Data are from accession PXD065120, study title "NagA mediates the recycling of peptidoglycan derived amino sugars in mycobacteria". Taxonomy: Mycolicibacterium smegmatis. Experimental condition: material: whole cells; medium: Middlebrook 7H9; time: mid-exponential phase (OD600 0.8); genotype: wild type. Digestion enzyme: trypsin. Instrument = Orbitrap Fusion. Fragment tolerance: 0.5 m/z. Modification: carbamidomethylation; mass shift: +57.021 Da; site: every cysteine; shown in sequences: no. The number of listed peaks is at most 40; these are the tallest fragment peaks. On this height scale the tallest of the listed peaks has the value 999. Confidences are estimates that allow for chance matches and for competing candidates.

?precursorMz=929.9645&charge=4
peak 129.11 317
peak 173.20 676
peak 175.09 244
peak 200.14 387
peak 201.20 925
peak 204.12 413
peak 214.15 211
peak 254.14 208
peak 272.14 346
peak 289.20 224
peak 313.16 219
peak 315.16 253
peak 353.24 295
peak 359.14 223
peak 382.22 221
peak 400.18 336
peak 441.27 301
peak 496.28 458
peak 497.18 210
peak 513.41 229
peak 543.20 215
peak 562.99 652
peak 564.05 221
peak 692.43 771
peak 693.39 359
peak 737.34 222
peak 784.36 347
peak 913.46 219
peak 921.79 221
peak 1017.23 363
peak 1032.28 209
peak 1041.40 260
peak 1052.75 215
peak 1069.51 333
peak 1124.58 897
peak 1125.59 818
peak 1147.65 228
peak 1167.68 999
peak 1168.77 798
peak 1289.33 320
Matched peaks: y1 +R at 175.09; y3 +HE at 441.27; y6 +TEL at 784.36; y7 +E at 913.46; y9 +PN at 1124.58; y9^2 at 562.99; y23^2 at 1289.33; y28^3 at 1017.23; b2 +SL at 201.20; b3 +A at 272.14; b4 +Q at 400.18; b5 +L at 513.41; b3-H2O at 254.14; b4-H2O at 382.22; b5-NH3 at 496.28; a2 at 173.20
Sequence: SLAQLGVGADDIAVISKHDTSTLANDPNETELHER
Match probability: 90%
Competing matches: none found
Modifications: none
Chemical formula: C156H254N46O59
Mass error: -0.0 ppm
Matched intensity: 44%
Cleavages seen: 11 of 34
Protein: Fatty acid synthase (MSMEI_4637, I7GCU8)
Residues: 2875-2909
Taxon: Mycolicibacterium smegmatis
Residues the ladder does not order: S1-L2, G6-V7, G8-I12, A13-D26, P27-N28, T30-L32, H33-E34